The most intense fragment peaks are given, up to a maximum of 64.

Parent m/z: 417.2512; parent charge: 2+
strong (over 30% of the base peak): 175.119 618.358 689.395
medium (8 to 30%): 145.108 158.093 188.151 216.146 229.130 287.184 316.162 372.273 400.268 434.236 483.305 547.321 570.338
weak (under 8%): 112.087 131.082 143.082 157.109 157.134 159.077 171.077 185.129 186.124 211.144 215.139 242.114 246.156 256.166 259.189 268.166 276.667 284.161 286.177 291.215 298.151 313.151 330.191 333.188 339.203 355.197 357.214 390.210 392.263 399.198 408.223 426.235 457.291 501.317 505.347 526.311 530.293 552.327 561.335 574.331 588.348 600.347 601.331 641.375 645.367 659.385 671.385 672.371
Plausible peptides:
#1 (itraq4)-AALTSAR 0.99
Calculated mass: 832.4889 Da
Protein's organism: Mus musculus
Measured neutral mass: 832.488 Da
Assigned peaks: 112.09 [imm(R-17)] | 131.08 [int(SA-28)] | 145.11 [cleaved tag] | 157.11 [y(1)-18] | 157.13 [int(AL-28)] | 158.09 [y(1)-17] | 159.08 [int(SA)] | 175.12 [y(1)] | 185.13 [int(AL)] | 188.15 [a(1)] | 215.14 [int(LT)] | 216.15 [b(1)] | 229.13 [y(2)-17] | 246.16 [y(2)] | 259.19 [a(2)] | 268.17 [int(ALT-18)] | 286.18 [int(ALT)] | 287.18 [b(2)] | 316.16 [y(3)-17] | 333.19 [y(3)] | 372.27 [a(3)] | 400.27 [b(3)] | 434.24 [y(4)] | 483.31 [b(4)-18] | 501.32 [b(4)] | 530.29 [y(5)-17] | 547.32 [y(5)] | 570.34 [b(5)-18] | 588.35 [b(5)] | 600.35 [y(6)-18] | 601.33 [y(6)-17] | 618.36 [y(6)] | 641.38 [b(6)-18] | 659.39 [b(6)]

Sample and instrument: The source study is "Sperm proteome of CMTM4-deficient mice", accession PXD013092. This one is from Mus musculus. Sample conditions: material: sperm; itraq mix: Cmtm4 knockout and wild type. The digestion used trypsin. The data come from Q Exactive.